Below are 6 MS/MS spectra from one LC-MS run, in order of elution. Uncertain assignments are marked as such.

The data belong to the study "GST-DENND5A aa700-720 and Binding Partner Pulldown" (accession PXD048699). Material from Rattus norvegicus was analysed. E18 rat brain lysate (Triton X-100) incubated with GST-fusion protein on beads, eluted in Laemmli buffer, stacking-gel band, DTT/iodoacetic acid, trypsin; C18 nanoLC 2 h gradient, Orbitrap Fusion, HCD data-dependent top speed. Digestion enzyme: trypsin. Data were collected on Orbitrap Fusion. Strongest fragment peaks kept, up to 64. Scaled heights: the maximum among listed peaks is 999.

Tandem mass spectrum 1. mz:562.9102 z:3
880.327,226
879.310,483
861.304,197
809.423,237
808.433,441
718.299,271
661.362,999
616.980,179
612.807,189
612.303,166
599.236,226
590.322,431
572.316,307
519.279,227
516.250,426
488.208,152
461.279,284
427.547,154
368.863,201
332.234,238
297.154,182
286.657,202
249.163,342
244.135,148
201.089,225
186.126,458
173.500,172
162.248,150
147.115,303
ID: ADDK(cm)ETC(cm)FAEEGKK (toss-up, 60%) or (cm)-ADDKETC(cm)FAEEGKK (long shot, 10%)
The fragments leave the site open.
Peak annotations for the leading candidate: 147.115: y1+, 186.126: internal-GK, 201.089: internal-AE, 286.657: y5-H2O++, 332.234: y3+, 461.279: y4+, 488.208: b4+, 572.316: y5-H2O+, 590.322: y5+, 599.236: b5-H2O+, 661.362: y6+, 718.299: b6+, 808.433: y7+, 861.304: b7-H2O+, 879.310: b7+

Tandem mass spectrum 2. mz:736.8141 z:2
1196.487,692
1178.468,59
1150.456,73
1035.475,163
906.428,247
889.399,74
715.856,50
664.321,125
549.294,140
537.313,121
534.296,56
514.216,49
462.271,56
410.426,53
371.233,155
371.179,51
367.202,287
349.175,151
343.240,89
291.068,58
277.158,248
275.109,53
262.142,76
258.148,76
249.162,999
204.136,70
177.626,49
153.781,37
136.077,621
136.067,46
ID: YIC(cm)ENQDSISS(fo)K (very likely, 85%) or YIC(cm)ENQDSIS(fo)SK (long shot, 5%)
The fragments leave the site open.
Backbone bonds with an ion: 7 of 11; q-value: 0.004; Source protein: Albumin (ALB, P02768); Position in protein: 287-298; Residues the ladder does not order: Y1-I2, N5-Q6, S8-I9, S11-K12
Peak annotations for the leading candidate: 136.077: immonium Y, 249.162: a2+, 262.142: y2+, 275.109: internal-IC(cm), 277.158: b2+, 291.068: internal-C(cm)E, 349.175: y3+, 549.294: y5+, 664.321: y6+, 889.399: y8-NH3+, 906.428: y8+, 1035.475: y9+, 1178.468: y10-H2O+, 1196.487: y10+

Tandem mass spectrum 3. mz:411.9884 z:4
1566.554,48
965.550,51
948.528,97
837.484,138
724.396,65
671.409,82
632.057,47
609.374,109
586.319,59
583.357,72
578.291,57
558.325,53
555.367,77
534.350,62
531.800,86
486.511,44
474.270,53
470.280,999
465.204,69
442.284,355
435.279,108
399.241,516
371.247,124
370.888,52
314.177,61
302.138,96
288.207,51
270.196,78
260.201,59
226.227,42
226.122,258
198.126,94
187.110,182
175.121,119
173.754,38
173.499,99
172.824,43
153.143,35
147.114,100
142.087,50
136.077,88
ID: RIEAIPQIDK(cm)YLK (likely, 70%)
Peak annotations: 136.077: immonium Y, 147.114: y1+, 198.126: internal-PQ-CO, 226.122: internal-PQ, 260.201: y2+, 270.196: b2+, 302.138: internal-DK(cm), 314.177: internal-IEA, 371.247: a3+, 399.241: b3+, 442.284: a4+, 465.204: internal-DK(cm)Y, 470.280: b4+, 474.270: y7-H2O++, 531.800: y8++, 555.367: a5+, 578.291: internal-IDK(cm)Y, 583.357: b5+, 609.374: y4+, 724.396: y5+, 837.484: y6+, 948.528: y7-NH3+, 965.550: y7+

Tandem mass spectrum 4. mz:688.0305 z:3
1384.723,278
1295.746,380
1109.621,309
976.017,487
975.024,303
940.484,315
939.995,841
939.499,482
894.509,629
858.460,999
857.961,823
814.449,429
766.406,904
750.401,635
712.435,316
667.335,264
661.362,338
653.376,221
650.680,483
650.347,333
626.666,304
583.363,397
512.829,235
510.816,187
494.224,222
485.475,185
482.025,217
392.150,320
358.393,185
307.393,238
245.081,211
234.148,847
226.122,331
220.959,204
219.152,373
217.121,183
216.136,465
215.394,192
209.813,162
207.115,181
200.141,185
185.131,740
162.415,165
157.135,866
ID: unassigned

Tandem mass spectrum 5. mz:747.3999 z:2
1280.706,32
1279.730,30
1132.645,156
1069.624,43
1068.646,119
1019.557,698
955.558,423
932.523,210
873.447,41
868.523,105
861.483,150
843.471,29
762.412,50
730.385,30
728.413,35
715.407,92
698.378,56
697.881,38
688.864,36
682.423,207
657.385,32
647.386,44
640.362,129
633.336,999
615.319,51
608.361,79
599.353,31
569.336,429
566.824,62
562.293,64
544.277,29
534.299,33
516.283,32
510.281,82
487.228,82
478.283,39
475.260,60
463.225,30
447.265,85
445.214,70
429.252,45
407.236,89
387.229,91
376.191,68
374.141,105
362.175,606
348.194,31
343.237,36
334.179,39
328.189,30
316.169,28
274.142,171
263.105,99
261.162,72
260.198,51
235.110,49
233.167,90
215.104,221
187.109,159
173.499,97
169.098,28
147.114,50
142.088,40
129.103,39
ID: VDFLSK(cm)LPEM(ox)LK (likely, 75%)
Peak annotations: 129.103: y1-H2O+, 147.114: y1+, 187.109: a2+, 215.104: b2+, 233.167: internal-FL-CO, 235.110: internal-DF-CO, 260.198: y2+, 261.162: internal-FL, 263.105: internal-DF, 274.142: internal-SK(cm), 334.179: a3+, 343.237: y3-CH4SO+, 348.194: internal-FLS, 362.175: b3+, 374.141: internal-PEM(ox), 376.191: internal-DFL, 387.229: internal-LSK(cm), 407.236: y3+, 447.265: a4+, 463.225: internal-DFLS, 475.260: b4+, 478.283: y8-CH4SO++, 487.228: internal-LPEM(ox), 510.281: y8++, 534.299: a5+, 544.277: b5-H2O+, 562.293: b5+, 566.824: y9++, 569.336: y5-CH4SO+, 608.361: y10-CH4SO++, 615.319: y5-H2O+, 633.336: y5+, 640.362: y10++, 682.423: y6-CH4SO+, 688.864: y11-H2O++, 697.881: y11++, 698.378: y11++ 13C, 715.407: p-CH4SO++, 728.413: y6-H2O+, 730.385: b6-H2O+, 843.471: b7-H2O+, 861.483: b7+, 868.523: y7-CH4SO+, 932.523: y7+, 955.558: y8-CH4SO+, 1019.557: y8+, 1068.646: y9-CH4SO+, 1132.645: y9+

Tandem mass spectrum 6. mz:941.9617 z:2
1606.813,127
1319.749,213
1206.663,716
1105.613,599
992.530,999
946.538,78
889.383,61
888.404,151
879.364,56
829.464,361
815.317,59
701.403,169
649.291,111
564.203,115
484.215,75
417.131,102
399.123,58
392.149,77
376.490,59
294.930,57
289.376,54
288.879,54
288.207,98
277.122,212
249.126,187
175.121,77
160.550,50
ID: FEDGDLTLYQS(fo)NAILR (very likely, 85%)
Backbone bonds with an ion: 10 of 15; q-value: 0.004; Residues the ladder does not order: F1-E2, G4-D5, S11-I14
Peak annotations: 175.121: y1+, 249.126: a2+, 277.122: b2+, 288.207: y2+, 392.149: b3+, 417.131: internal-EDGD, 564.203: b5+, 701.403: y6+, 829.464: y7+, 992.530: y8+, 1105.613: y9+, 1206.663: y10+, 1319.749: y11+